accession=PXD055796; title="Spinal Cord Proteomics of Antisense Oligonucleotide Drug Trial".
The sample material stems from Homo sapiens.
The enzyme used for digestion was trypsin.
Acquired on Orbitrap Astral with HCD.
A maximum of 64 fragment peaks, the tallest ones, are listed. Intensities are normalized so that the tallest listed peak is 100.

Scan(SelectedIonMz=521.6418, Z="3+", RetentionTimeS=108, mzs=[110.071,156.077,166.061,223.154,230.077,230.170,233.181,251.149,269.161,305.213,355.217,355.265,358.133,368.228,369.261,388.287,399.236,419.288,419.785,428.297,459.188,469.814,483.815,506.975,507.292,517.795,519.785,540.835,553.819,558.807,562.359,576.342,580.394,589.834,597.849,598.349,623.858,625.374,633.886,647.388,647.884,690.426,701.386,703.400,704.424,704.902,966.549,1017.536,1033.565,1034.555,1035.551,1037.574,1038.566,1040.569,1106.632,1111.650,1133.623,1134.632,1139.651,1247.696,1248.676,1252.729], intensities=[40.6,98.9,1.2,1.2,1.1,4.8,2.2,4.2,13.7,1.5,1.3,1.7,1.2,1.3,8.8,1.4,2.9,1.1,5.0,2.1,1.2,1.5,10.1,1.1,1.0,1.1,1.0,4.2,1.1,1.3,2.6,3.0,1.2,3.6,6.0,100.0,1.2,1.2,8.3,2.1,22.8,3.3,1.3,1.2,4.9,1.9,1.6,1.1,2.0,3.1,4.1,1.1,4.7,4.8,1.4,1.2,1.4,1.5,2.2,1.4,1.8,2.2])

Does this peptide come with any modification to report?
Yes, record a TMTpro tag on the N-terminus and a TMTpro tag on K1.

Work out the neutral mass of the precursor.
Multiplying (m/z − 1.00728) by 3 gives a neutral mass of 1561.904 Da.

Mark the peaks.
156.077 (y1+); 269.161 (y2+); 368.228 (y3+); 369.261 (b1++); 419.785 (b2++); 483.815 (b3++); 540.835 (b4++); 598.349 (b5++); 647.884 (b6++); 704.424 (b7++); 251.149 (y2-H2O+); 589.834 (b5-NH3++); 230.077 (internal-ND); 358.133 (internal-QND); 110.071 (immonium H); 305.213 (intact tag)

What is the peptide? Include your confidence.
[TMTpro]-K[TMTpro]TQNDVLH, 99%

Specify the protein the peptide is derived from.
Radixin (RDX, P35241), residues 544 to 551.